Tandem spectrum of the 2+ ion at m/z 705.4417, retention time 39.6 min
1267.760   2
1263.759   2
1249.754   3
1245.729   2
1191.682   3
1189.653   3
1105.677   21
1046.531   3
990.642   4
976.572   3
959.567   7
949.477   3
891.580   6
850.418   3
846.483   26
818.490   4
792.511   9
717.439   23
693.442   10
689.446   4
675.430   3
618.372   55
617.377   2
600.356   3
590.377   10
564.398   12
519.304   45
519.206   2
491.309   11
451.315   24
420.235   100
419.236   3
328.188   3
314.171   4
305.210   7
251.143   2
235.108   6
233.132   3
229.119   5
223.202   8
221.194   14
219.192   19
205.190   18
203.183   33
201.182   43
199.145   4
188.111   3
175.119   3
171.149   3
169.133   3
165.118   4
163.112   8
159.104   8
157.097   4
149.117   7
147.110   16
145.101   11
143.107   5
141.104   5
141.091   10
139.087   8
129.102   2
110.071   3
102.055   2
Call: (+304.21)-DVVVELK(+304.21)
How sure: 0.99
PTMs: an iTRAQ 8-plex tag on the N-terminus and an iTRAQ 8-plex tag on K7; Molecular formula: C50[13C]14H112N14[15N]2O18; Calculated monoisotopic mass: 1408.8751 Da; Error: -4.4 ppm; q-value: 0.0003; From protein: U6 snRNA-associated Sm-like protein LSm2 (LSM2, A0A8C2S2X5); Residues: 14-20; Protein's organism: Capra hircus; Residues the ladder does not order: none
Fragment ions: 420.235 (b1); 618.372 (b3); 519.304 (b2); 846.483 (b5); 451.315 (y1); 717.439 (b4); 564.398 (y2); 491.309 (a2); 693.442 (y3); 590.377 (a3); 792.511 (y4); 305.210 (tag ion); 959.567 (b6); 891.580 (y5); 229.119 (int VE); 990.642 (y6); 689.446 (a4); 818.490 (a5); 600.356 (b3-H2O); 675.430 (y3-H2O); 102.055 (immonium E)

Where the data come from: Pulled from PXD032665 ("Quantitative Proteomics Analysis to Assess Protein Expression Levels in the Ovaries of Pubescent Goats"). Sample: Capra hircus. Experimental condition: strain: Anhui white goat; material: ovary; itraq mix: prepubertal and pubertal ovaries. Peptides were generated by digestion with trypsin. MS used: Q Exactive HF.